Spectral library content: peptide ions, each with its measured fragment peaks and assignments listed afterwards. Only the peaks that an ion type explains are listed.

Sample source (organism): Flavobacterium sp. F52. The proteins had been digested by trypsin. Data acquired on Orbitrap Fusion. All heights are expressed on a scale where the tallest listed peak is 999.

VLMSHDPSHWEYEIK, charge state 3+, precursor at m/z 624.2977
829.866/999 [y13^2+]
591.605/471 [y14^3+ 13C]
764.344/462 [y12^2+]
594.785/446 [y9^2+]
591.274/262 [y14^3+]
720.828/248 [y11^2+]
886.407/213 [y14^2+]
552.298/155 [y4]
683.316/152 [b6]
618.290/142 [precursor-H2O^3+]
681.337/140 [y5]
660.291/127 [b11^2+]
806.346/122 [b13^2+]
595.773/114 [b10^2+]
568.287/113 [b5]
471.160/81 [internal MSHD]
389.239/79 [y3]
How sure: 99%

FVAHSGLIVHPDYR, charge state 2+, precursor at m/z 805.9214
682.851/999 [y12^2+]
712.376/712 [b7]
687.316/674 [y5]
550.260/646 [y4]
338.181/633 [y2]
455.237/548 [b4]
647.836/466 [y11^2+ 13C]
797.410/415 [precursor-NH3^2+]
924.532/340 [b9]
1069.574/334 [y9]
732.388/319 [y13^2+]
796.918/312 [precursor-H2O^2+]
647.338/308 [y11^2+]
786.385/227 [y6]
427.240/214 [a4]
1156.621/190 [y10]
542.270/175 [b5]
581.273/143 [b6-H2O]
535.293/139 [y9^2+]
673.852/133 [y12-H2O^2+]
247.142/122 [b2]
825.466/115 [b8]
453.205/105 [y3]
599.291/94 [b6]
1158.629/94 [b11]
638.825/64 [y11-NH3^2+]
1061.591/58 [b10]
How sure: 99%

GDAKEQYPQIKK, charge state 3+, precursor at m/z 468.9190
613.400/999 [y5]
629.285/613 [b6]
483.219/185 [b5-H2O]
388.290/141 [y3]
339.202/140 [internal PQI]
617.350/124 [y10^2+ 13C]
516.345/118 [y4]
616.849/106 [y10^2+]
498.340/96 [y4-H2O]
792.351/92 [b7]
467.292/86 [internal PQIK]
499.319/79 [y4-NH3]
307.208/72 [y5^2+]
581.340/70 [y9^2+]
501.227/62 [b5]
674.361/56 [y11^2+]
611.279/53 [b6-H2O]
596.383/52 [y5-NH3]
226.119/49 [internal PQ]
275.208/47 [y2]
904.517/47 [y7]
457.239/43 [internal AKEQ]
372.185/38 [b4]
612.261/35 [b6-NH3]
411.567/31 [y10^3+]
370.243/26 [internal QIK]
298.692/23 [y5-NH3^2+]
354.175/23 [b4-H2O]
242.149/20 [internal QI]
776.467/19 [y6]
How sure: 99%

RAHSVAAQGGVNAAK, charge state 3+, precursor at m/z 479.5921
616.342/999 [y7]
744.403/707 [y8]
452.237/605 [b4]
551.310/485 [b5]
693.380/472 [b7]
886.467/438 [y10]
594.344/430 [a6]
727.369/423 [y8-NH3]
434.225/394 [b4-H2O]
276.157/375 [b5^2+]
347.194/344 [b7^2+]
365.206/271 [b3]
403.237/243 [y4]
439.728/196 [b9^2+]
574.792/196 [b12^2+]
622.340/196 [b6]
821.438/183 [b8]
217.617/172 [b4-H2O^2+]
523.309/156 [a5]
311.675/154 [b6^2+]
605.314/151 [y13^2+]
559.322/146 [y6]
267.152/141 [b5-H2O^2+]
285.157/115 [internal VNA]
386.202/115 [y4-NH3]
337.215/83 [a3]
356.190/73 [internal VNAA]
968.508/73 [y11-NH3]
599.322/70 [y7-NH3]
How sure: 99%